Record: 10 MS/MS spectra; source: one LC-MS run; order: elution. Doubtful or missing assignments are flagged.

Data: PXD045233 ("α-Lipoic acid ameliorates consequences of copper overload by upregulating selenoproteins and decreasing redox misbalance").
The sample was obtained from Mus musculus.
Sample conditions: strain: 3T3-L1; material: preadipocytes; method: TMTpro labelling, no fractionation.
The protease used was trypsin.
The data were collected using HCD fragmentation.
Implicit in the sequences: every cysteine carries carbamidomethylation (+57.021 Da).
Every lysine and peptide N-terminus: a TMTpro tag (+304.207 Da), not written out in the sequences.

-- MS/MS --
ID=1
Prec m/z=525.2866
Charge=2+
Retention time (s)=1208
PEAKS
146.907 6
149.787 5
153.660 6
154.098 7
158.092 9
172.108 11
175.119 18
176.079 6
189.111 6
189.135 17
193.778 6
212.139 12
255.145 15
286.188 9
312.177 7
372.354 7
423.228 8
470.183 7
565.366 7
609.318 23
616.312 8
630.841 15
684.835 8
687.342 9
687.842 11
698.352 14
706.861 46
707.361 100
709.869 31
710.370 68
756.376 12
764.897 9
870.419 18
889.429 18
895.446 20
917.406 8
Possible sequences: no confident match

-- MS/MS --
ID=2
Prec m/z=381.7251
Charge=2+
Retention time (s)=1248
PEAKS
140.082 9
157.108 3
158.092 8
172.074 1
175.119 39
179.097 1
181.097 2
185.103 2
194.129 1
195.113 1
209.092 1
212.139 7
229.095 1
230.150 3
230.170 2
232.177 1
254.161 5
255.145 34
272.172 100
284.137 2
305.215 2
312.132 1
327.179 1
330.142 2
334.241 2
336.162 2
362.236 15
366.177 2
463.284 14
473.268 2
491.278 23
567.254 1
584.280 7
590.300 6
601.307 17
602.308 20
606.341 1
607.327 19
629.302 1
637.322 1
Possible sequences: unknown

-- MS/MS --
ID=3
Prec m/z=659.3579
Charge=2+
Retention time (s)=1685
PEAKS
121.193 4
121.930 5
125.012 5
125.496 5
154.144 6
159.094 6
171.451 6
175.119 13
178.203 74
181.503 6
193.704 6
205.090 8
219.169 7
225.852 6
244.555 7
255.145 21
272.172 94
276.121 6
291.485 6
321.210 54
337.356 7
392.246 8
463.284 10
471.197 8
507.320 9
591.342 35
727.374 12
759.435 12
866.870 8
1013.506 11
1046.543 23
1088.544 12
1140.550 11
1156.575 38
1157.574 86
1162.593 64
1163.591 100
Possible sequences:
1. SAQPASAEPR: highly likely, 90%
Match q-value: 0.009; Source protein: Talin-1 (Tln1, P26039); Taxon: Mus musculus
Peak assignments: 175.12 is y1, 255.15 is y2-NH3, 272.17 is y2, 392.25 is b1, 463.28 is b2, 591.34 is b3, 727.37 is y7, 759.44 is b5, 1046.54 is b8

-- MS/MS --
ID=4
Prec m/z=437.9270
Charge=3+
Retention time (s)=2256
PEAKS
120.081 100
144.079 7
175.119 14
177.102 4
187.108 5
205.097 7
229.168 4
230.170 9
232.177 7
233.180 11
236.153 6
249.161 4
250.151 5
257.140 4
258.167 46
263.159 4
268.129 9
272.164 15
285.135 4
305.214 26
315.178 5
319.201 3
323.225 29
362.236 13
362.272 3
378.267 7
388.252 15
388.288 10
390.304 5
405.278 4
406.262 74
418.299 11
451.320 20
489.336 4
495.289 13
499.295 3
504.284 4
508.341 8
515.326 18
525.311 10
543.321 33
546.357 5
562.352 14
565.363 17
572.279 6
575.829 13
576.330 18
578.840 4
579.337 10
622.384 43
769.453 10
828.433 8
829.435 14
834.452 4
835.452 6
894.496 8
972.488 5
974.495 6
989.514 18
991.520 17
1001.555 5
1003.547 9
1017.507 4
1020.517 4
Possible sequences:
1. THFGGGK: almost certain, 99%
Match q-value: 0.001
Peak assignments: 120.08 is immonium F, 177.10 is internal FG-CO, 205.10 is internal FG, 257.14 is internal HF-CO, 263.16 is b2-H2O²⁺, 272.16 is b2²⁺, 285.14 is internal HF, 305.21 is cleaved tag, 378.27 is a1, 406.26 is b1, 451.32 is y1, 508.34 is y2, 515.33 is a2, 525.31 is b2-H2O, 543.32 is b2, 565.36 is y3, 622.38 is y4, 769.45 is y5

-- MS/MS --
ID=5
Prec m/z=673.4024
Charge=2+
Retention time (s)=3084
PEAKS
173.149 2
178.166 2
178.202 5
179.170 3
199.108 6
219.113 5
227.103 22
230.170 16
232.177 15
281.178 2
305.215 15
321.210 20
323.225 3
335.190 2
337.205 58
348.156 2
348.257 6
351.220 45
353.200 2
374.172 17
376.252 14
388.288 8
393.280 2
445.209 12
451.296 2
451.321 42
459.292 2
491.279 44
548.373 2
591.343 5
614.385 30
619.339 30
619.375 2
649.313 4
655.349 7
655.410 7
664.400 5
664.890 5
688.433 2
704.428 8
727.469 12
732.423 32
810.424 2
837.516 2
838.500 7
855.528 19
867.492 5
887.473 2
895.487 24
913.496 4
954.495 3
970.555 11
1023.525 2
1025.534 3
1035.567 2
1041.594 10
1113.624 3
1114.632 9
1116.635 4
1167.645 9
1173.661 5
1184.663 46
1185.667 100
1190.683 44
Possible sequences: not identified

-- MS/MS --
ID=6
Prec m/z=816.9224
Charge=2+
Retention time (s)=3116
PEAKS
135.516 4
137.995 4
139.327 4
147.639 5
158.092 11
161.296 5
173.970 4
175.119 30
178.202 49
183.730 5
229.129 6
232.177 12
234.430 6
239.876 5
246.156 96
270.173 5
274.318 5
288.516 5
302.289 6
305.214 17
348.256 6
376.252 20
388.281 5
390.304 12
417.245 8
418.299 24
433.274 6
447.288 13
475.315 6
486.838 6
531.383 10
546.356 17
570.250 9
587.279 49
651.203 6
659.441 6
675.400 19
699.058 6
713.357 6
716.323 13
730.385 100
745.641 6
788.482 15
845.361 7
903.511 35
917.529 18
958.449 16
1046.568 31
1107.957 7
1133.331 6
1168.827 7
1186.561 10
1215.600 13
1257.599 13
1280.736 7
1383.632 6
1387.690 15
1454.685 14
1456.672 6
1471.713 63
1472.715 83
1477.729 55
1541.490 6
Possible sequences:
1. AAVELEEPEDAR: almost certain, 99%
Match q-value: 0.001; Source protein: Pre-mRNA-processing factor 6 (Prpf6, Q91YR7); Taxon: Mus musculus
Peak assignments: 158.09 is y1-NH3, 175.12 is y1, 229.13 is y2-NH3, 246.16 is y2, 305.21 is cleaved tag, 348.26 is a1, 376.25 is b1, 447.29 is b2, 546.36 is b3, 570.25 is y5-NH3, 587.28 is y5, 675.40 is b4, 716.32 is y6, 788.48 is b5, 845.36 is y7, 917.53 is b6, 958.45 is y8, 1046.57 is b7, 1186.56 is y10, 1257.60 is y11, 1387.69 is b10

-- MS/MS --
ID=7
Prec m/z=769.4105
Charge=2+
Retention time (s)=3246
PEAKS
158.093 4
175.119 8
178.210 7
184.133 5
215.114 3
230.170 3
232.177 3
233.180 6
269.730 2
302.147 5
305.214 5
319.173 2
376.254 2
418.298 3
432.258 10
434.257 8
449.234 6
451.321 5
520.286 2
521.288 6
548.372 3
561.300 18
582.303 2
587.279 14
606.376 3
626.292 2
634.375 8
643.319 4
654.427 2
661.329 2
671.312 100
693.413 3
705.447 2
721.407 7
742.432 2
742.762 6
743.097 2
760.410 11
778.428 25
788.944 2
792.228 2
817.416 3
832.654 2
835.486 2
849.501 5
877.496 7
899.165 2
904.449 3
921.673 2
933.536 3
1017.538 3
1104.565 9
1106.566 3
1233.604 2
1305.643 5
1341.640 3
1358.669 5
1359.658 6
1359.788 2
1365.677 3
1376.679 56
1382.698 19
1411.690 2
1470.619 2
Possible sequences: no confident match

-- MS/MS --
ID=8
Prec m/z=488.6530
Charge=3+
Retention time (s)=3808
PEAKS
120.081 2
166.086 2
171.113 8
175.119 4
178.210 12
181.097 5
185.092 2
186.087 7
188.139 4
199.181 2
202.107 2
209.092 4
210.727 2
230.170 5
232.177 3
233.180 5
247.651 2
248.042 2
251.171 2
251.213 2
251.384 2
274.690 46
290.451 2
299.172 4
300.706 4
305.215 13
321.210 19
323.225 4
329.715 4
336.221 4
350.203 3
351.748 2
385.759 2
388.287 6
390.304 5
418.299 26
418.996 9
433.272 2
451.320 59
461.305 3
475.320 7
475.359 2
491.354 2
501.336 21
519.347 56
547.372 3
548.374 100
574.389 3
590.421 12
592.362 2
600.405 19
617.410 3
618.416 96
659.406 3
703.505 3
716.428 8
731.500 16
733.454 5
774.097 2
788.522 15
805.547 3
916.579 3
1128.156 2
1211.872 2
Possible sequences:
1. LTVLGQPK: almost certain, 99%
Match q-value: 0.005
Peak assignments: 171.11 is internal LG, 186.09 is internal GQ, 274.69 is y2²⁺, 299.17 is internal LGQ, 305.22 is cleaved tag, 390.30 is a1, 418.30 is b1, 451.32 is y1, 491.35 is a2, 501.34 is b2-H2O, 519.35 is b2, 548.37 is y2, 590.42 is a3, 600.41 is b3-H2O, 618.42 is b3, 659.41 is y3-NH3, 703.51 is a4, 716.43 is y4-NH3, 731.50 is b4, 733.45 is y4, 788.52 is b5, 916.58 is b6

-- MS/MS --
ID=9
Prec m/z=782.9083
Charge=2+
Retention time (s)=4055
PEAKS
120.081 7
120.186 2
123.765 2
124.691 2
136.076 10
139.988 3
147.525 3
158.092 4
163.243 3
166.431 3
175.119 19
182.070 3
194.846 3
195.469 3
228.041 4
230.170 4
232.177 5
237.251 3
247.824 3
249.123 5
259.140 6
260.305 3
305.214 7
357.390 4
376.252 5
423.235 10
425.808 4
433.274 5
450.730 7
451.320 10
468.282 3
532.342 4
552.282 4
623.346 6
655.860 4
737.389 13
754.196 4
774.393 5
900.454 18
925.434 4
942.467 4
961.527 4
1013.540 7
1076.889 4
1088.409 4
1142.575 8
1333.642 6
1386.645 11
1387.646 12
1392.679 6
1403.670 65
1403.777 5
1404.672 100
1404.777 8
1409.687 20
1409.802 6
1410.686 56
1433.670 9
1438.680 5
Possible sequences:
1. GNFNYIEFTR: highly likely, 90%
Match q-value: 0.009
Peak assignments: 120.08 is immonium F, 136.08 is immonium Y, 158.09 is y1-NH3, 175.12 is y1, 259.14 is y2-NH3, 305.21 is cleaved tag, 423.24 is y3, 552.28 is y4, 623.35 is b3, 737.39 is b4, 774.39 is prec-NH3²⁺, 900.45 is b5, 925.43 is y7-NH3, 942.47 is y7, 1013.54 is b6, 1142.58 is b7

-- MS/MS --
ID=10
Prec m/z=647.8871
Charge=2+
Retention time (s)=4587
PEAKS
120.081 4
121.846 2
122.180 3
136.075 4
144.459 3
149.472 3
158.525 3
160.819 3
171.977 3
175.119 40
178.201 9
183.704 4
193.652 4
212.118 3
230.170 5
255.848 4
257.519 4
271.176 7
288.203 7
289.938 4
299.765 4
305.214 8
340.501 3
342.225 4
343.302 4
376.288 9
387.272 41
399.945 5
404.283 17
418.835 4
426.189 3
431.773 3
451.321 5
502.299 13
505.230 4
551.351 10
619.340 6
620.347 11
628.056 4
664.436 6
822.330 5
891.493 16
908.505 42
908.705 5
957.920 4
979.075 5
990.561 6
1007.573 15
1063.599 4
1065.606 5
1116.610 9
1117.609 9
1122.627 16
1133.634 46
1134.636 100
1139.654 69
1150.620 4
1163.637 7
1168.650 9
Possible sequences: no peptide assigned